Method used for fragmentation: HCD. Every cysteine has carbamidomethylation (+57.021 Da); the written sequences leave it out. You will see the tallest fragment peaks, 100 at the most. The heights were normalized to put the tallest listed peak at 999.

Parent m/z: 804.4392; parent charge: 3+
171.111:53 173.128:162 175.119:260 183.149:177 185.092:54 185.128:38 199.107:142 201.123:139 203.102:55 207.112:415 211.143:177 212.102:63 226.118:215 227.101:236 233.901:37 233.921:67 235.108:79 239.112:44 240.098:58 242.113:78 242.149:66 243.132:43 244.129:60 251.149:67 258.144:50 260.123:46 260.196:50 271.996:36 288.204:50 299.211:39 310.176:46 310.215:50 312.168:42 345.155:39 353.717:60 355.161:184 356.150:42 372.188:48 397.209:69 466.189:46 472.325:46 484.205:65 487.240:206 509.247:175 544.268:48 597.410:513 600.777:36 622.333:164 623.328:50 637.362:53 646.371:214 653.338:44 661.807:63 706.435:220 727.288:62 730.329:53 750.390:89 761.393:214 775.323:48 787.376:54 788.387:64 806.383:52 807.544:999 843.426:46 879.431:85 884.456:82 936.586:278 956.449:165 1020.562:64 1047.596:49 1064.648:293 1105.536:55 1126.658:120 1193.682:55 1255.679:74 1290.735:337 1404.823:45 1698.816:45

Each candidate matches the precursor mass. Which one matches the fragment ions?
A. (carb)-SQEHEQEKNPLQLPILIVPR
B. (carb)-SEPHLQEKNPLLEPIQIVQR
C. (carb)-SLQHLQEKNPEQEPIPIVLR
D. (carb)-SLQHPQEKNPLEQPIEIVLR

Answer: C
Matched b and y ions: 4 for A, 1 for B, 16 for C and 7 for D.

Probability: 0.99
Ion assignments:
| m/z | ion |
|---|---|
| 807.544 | y7 |
| 597.410 | y5 |
| 1290.735 | y11 |
| 1064.648 | y9 |
| 936.586 | y8 |
| 175.119 | y1 |
| 227.101 | PE internal |
| 226.118 | b2-H2O |
| 355.161 | b3-NH3 |
| 183.149 | PI-CO internal |
| 211.143 | PI internal |
| 509.247 | b4 |
| 622.333 | b5 |
| 199.107 | PE-CO internal |
| 750.390 | b6 |
| 879.431 | b7 |
| 251.149 | HL internal |
| 242.149 | LQ internal |
| 484.205 | PEQE internal |
| 1020.562 | y17++ |
| 212.102 | NP internal |
| 244.129 | b2 |
| 1193.682 | y10 |
| 637.362 | y11-NH3++ |
| 258.144 | EK internal |
| 310.215 | PIV internal |
| 288.204 | y2 |
| 372.188 | b3 |
| 299.211 | y5++ |